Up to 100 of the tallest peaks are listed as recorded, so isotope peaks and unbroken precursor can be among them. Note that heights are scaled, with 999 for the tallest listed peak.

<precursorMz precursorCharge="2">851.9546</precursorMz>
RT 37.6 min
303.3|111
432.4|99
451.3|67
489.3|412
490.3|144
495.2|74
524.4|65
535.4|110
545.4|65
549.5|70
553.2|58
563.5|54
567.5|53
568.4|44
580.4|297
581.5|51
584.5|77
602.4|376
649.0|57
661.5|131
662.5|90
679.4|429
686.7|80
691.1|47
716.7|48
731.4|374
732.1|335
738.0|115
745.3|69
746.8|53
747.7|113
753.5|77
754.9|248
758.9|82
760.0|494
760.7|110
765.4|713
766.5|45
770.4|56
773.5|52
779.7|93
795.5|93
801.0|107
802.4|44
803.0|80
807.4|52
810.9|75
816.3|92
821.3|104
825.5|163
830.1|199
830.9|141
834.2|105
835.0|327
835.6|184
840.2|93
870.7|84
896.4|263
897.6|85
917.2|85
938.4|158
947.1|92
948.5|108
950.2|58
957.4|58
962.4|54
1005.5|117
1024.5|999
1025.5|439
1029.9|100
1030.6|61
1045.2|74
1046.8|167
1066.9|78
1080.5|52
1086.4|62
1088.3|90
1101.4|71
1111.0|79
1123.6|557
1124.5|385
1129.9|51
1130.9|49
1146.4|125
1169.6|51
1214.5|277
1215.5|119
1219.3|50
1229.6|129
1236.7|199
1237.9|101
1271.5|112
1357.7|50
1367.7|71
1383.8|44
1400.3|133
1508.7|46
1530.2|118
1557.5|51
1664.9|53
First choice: LAGPQLVQMYIGEGAR - near certain, 99%
Mods: none | Formula: C75H123N21O22S | Precursor error: +4.4 ppm | Bond coverage: 12 of 15 | Precursor neutral mass: 1701.895 Da
Peaks accounted for:
| m/z | ion |
|---|---|
| 303.3 | y3 |
| 432.4 | y4 |
| 489.3 | y5 |
| 490.3 | y5 isotope |
| 563.5 | b6-NH3 |
| 580.4 | b6 |
| 581.5 | b6 isotope |
| 602.4 | y6 |
| 661.5 | b7-H2O |
| 679.4 | b7 |
| 731.4 | y13++ |
| 760.0 | y14++ |
| 765.4 | y7 |
| 766.5 | y7 isotope |
| 795.5 | y15++ |
| 807.4 | b8 |
| 896.4 | y8 |
| 938.4 | b9 |
| 1024.5 | y9 |
| 1025.5 | y9 isotope |
| 1123.6 | y10 |
| 1124.5 | y10 isotope |
| 1236.7 | y11 |
| 1383.8 | b13-NH3 |

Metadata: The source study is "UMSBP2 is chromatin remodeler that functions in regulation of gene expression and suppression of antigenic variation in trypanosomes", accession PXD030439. Sample organism: Trypanosoma brucei. The protease used was trypsin. The peptide ions were fragmented by CID; the mass spectrometer was LTQ Orbitrap. Fragment tolerance: 0.5 m/z.